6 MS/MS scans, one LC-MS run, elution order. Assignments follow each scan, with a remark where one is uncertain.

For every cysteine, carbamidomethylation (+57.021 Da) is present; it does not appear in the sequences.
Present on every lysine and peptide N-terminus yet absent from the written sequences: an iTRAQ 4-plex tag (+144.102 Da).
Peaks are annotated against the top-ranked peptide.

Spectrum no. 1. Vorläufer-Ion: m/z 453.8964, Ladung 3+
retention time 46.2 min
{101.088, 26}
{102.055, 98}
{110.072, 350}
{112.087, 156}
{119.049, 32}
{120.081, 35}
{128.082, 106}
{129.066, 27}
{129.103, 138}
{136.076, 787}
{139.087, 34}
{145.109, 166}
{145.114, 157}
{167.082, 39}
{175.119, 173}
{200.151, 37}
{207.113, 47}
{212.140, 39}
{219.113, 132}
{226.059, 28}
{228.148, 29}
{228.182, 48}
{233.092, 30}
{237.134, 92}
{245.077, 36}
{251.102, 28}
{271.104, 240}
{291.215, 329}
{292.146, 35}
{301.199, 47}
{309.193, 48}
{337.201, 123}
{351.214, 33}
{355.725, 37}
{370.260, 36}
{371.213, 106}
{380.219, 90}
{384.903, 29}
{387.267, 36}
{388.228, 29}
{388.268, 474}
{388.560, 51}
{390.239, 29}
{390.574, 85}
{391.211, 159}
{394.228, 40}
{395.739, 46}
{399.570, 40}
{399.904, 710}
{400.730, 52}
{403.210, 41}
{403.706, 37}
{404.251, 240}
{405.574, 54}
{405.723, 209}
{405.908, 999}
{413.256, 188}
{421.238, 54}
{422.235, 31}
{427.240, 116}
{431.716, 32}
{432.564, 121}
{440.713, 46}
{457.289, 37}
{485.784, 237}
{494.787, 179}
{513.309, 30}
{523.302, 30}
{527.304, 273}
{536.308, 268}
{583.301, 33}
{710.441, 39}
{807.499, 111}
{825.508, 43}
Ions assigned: 291.215: y1 +K, 388.268: y2 +P, 292.146: b1 +M[Oxidation], 403.210: b5^2, 370.260: y2-H2O, 457.289: y3-H3PO4, 710.441: y5-H3PO4, 355.725: y5-H3PO4^2, 807.499: y6-H3PO4, 404.251: y6-H3PO4^2, 485.784: y7-H3PO4^2, 391.211: b2-CH4SO, 421.238: precursor-H3PO4^3, 432.564: precursor-CH4SO^3, 351.214: internal PPR, 112.087: imm. R-NH3, 136.076: imm. Y, 145.109: intact tag
Likeliest peptide: M[Oxidation]YPPRS[Phospho]PK
Probability correct: 0.98
From protein: Ataxin-2-like protein (Atxn2l, Q7TQH0)

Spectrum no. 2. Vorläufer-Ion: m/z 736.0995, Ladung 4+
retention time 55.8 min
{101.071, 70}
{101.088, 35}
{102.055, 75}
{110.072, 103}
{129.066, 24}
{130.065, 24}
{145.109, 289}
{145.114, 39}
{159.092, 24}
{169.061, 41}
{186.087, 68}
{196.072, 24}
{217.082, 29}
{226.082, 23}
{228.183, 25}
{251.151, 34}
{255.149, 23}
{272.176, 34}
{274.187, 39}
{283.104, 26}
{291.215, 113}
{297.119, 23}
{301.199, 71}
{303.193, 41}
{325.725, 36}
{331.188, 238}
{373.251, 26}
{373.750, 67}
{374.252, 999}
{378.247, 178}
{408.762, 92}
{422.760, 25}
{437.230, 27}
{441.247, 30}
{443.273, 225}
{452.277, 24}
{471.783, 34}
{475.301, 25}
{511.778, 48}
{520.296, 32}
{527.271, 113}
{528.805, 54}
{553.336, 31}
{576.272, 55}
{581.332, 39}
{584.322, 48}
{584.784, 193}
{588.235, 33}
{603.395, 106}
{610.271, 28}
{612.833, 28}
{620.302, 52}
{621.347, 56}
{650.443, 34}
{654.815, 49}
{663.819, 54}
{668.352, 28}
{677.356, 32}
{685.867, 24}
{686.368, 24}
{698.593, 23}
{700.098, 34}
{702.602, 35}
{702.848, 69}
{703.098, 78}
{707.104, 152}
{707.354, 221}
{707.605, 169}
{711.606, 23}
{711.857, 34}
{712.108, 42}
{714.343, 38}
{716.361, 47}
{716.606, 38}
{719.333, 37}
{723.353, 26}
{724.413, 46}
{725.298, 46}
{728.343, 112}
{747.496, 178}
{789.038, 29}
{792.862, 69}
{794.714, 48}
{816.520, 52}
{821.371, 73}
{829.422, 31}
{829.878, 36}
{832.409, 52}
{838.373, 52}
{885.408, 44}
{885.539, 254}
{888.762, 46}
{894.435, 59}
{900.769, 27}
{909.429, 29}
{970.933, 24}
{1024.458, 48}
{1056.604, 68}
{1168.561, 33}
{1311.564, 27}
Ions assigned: 291.215: y1 +K, 378.247: y2 +S, 650.443: y3 +K, 325.725: y3^2, 747.496: y4 +P, 374.252: y4^2, 331.188: b1 +W, 581.332: b3 +LH, 441.247: b6^2 +SGR, 527.271: b8^2 +GD, 1168.561: b9 +D, 584.784: b9^2, 620.302: b10^2 +A, 663.819: b11^2 +S, 728.343: b12^2 +E, 792.862: b13^2 +E, 821.371: b14^2 +G, 885.408: b15^2 +Q, 970.933: b17^2 +NG, 274.187: y1-NH3, 816.520: y5-H3PO4, 408.762: y5-H3PO4^2, 452.277: y6-H3PO4^2, 576.272: b9-NH3^2, 654.815: b11-H2O^2, 719.333: b12-H2O^2, 303.193: a1, 553.336: a3, 711.606: precursor-H3PO4^4, 186.087: internal GQ, 217.082: internal SE, 251.151: internal LH, 101.071: imm. Q, 102.055: imm. E, 110.072: imm. H, 159.092: imm. W, 145.109: intact tag, 711.857: precursor-H3PO4^4 M+1, 712.108: precursor-H3PO4^4 M+2
Likeliest peptide: WLHSGRGDDASEEGQNGSS[Phospho]PKSK
Probability correct: 0.99
From protein: Alpha-adducin (Add1, Q9QYC0)

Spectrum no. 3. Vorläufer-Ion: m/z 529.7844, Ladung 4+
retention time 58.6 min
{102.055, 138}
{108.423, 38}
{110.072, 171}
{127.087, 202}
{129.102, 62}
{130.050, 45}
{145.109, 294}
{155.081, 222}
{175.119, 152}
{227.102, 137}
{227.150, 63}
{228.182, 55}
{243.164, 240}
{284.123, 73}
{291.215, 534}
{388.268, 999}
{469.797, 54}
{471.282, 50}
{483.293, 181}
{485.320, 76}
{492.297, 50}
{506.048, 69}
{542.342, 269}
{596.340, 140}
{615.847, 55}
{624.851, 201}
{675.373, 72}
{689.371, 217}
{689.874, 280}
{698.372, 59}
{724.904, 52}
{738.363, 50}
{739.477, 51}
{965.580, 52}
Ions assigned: 291.215: y1 +K, 388.268: y2 +P, 485.320: y3 +P, 243.164: y3^2, 542.342: y4 +G, 738.363: b10^2, 739.477: b4-H3PO4, 965.580: b6-H3PO4, 483.293: b6-H3PO4^2, 596.340: b8-H3PO4^2, 624.851: b9-H3PO4^2, 689.371: b10-H3PO4^2, 127.087: internal GP-CO, 155.081: internal GP, 227.102: internal PE, 284.123: internal PEG, 102.055: imm. E, 145.109: intact tag, 689.874: b10-H3PO4^2 M+1
Likeliest peptide: RKPS[Phospho]PEPEGEVGPPK
Probability correct: 0.99
From protein: Interferon regulatory factor 2-binding protein 2 (Irf2bp2, E9Q1P8)

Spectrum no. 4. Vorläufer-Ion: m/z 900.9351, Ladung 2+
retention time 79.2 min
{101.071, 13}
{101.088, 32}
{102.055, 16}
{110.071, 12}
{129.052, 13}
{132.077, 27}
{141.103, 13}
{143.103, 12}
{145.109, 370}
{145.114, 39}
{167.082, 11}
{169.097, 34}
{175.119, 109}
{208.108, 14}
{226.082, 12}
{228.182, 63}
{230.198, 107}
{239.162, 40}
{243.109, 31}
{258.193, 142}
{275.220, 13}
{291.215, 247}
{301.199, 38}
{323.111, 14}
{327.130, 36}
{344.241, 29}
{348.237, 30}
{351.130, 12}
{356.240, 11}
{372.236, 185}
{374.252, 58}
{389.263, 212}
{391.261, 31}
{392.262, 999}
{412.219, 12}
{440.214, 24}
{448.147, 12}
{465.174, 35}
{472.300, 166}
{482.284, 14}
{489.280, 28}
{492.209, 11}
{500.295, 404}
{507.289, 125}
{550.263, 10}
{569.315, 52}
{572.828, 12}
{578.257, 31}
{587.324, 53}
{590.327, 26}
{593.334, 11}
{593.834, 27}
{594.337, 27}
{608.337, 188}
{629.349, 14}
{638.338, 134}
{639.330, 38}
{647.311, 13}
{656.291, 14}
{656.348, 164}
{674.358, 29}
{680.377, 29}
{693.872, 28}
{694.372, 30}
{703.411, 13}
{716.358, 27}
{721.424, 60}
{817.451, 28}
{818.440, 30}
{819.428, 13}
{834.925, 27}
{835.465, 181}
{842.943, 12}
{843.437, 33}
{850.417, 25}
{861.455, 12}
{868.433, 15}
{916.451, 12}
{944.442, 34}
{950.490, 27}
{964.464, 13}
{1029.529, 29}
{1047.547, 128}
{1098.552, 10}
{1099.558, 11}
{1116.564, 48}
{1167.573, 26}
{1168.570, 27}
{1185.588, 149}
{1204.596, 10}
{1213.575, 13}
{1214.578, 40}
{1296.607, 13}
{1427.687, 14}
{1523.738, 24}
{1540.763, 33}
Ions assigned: 291.215: y1 +K, 392.262: y2 +T, 507.289: y3 +D, 608.337: y4 +T, 721.424: y5 +L, 835.465: y6 +N, 950.490: y7 +D, 1047.547: y8 +P, 258.193: b1 +L, 372.236: b2 +N, 500.295: b3 +Q, 587.324: b4 +S, 374.252: y2-H2O, 489.280: y3-H2O, 590.327: y4-H2O, 703.411: y5-H2O, 817.451: y6-H2O, 818.440: y6-NH3, 1029.529: y8-H2O, 1116.564: y9-H3PO4, 482.284: b3-H2O, 569.315: b4-H2O, 656.348: b5-H3PO4, 868.433: b7-H3PO4, 230.198: a1, 344.241: a2, 472.300: a3, 243.109: internal NQ, 327.130: internal PDN, 440.214: internal PDNL, 656.291: internal PDNLTD, 101.071: imm. Q, 145.109: intact tag
Likeliest peptide: LNQSS[Phospho]PDNLTDTK
Probability correct: 0.99
From protein: Calmodulin-regulated spectrin-associated protein 2 (Camsap2, Q8C1B1)

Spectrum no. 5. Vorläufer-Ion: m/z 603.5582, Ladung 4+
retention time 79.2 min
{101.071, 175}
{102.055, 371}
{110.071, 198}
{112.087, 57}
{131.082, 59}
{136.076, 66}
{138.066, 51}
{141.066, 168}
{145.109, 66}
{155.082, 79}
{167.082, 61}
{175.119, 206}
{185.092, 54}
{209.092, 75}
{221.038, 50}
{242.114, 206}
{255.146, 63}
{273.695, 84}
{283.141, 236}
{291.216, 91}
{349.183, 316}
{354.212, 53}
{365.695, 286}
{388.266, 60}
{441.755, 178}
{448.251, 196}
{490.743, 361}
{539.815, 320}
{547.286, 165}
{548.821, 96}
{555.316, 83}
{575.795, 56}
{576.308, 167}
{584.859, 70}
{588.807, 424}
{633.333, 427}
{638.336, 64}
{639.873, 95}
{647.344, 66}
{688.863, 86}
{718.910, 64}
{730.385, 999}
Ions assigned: 175.119: y1 +R, 349.183: y3 +SS, 448.251: y4 +V, 576.308: y5 +Q, 633.333: y6 +G, 730.385: y7 +P, 365.695: y7^2, 490.743: b6^2, 547.286: b7^2 +L, 647.344: b9^2 +TV, 441.755: b6-H3PO4^2, 548.821: b8-H3PO4^2, 588.807: b8-H2O^2, 638.336: b9-H2O^2, 688.863: b10-H2O^2, 155.082: internal PG, 283.141: internal PGQ, 101.071: imm. Q, 102.055: imm. E, 112.087: imm. R-NH3, 145.109: intact tag
Likeliest peptide: RRS[Phospho]IQDLTVTGTEPGQVSSR
Probability correct: 0.99
From protein: Mitogen-activated protein kinase kinase kinase 7 (Map3k7, Q62073)

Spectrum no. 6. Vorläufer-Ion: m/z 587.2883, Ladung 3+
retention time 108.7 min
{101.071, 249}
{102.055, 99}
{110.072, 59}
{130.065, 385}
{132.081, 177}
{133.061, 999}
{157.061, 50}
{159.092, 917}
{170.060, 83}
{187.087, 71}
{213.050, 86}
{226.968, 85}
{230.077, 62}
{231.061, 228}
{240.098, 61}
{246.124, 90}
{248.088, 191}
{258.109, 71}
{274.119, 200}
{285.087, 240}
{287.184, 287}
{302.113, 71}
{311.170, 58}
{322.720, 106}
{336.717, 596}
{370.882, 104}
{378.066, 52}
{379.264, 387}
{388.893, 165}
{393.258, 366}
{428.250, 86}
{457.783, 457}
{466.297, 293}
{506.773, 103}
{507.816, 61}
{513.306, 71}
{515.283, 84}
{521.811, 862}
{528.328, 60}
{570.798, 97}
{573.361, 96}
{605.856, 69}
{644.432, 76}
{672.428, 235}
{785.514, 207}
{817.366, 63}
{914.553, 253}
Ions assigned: 133.061: y1 +N, 248.088: y2 +D, 506.773: b6^2, 570.798: b7^2 +Q, 230.077: y2-H2O, 231.061: y2-NH3, 573.361: b3-H3PO4, 287.184: b3-H3PO4^2, 672.428: b4-H3PO4, 336.717: b4-H3PO4^2, 785.514: b5-H3PO4, 393.258: b5-H3PO4^2, 914.553: b6-H3PO4, 457.783: b6-H3PO4^2, 521.811: b7-H3PO4^2, 240.098: internal EQ-H2O, 246.124: internal SW-CO, 258.109: internal EQ, 274.119: internal SW, 302.113: internal WD, 101.071: imm. Q, 102.055: imm. E, 159.092: imm. W
Likeliest peptide: SKS[Phospho]VIEQVSWDN
Probability correct: 0.55
Close rivals: S[Phospho]KSVIEQVSWDN, 0.45
Same sequence; the site is what is uncertain.
From protein: Myosin phosphatase Rho-interacting protein (Mprip, P97434)

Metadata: The biological material was derived from Mus musculus. Cleavage enzyme: trypsin. The mass spectrometer used for acquisition was Q Exactive.